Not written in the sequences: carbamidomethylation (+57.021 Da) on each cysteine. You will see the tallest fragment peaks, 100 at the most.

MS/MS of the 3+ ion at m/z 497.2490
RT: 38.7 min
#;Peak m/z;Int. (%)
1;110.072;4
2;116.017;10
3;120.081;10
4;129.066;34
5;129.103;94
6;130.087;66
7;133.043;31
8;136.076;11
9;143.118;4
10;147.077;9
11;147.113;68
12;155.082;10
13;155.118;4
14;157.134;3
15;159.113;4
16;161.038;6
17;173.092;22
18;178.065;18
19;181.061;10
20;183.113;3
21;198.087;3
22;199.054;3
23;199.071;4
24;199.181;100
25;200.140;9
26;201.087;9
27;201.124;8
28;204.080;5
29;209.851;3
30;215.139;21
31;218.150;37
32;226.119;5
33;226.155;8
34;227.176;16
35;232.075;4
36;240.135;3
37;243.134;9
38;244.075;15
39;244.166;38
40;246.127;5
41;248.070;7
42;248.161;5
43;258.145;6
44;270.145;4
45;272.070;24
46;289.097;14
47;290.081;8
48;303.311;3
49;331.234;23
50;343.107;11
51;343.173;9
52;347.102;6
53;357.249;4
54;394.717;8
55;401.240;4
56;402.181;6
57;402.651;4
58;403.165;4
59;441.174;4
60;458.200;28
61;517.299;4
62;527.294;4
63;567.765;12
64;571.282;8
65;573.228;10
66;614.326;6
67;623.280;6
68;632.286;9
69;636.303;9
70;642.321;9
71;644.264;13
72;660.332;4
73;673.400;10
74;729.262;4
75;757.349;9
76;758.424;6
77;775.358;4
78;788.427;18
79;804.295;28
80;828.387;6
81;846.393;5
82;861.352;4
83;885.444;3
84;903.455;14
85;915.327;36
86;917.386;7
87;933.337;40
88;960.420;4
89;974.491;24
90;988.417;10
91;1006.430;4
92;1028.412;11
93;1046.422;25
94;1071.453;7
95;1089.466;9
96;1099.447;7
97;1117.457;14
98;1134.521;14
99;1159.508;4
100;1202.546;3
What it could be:
#1 LLECADDRADLAK - very strong, 99%
PTMs: only the fixed ones; Molecular formula: C61H104N18O23S; Mass error: +0.6 ppm; Matched intensity: 47%; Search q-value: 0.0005; Neutral mass: 1488.725 Da; Specificity: one end was not made by the enzyme; Stretches of unproven order: A9-D10
Fragment annotation: 129.103 (y1-H2O), 130.087 (y1-NH3), 133.043 (imm(C(cam))), 147.113 (y1), 199.181 (a2), 200.140 (y2-H2O), 201.124 (y2-NH3), 218.150 (y2), 227.176 (b2), 331.234 (y3), 343.173 (DRA internal), 347.102 (CAD internal), 394.717 (y7++), 403.165 (LEC internal), 458.200 (ADDR internal), 517.299 (y5), 567.765 (y10++), 623.280 (y11-H2O++), 632.286 (y11++), 673.400 (y6), 788.427 (y7), 885.444 (y8-H2O), 903.455 (y8), 974.491 (y9), 1134.521 (y10), 1159.508 (b10)

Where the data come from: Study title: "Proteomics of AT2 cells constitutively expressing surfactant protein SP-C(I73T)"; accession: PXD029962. The sample is from Mus musculus. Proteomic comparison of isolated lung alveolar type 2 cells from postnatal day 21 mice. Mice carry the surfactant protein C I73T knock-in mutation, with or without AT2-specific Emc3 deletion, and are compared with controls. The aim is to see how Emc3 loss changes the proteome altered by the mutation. Recorded for this sample: strain: C57BL/6J; material: isolated lung alveolar type 2 cells; genotype: wild type (WT/CreERT). Enzyme: trypsin. Instrument: Q Exactive HF; fragmentation: HCD.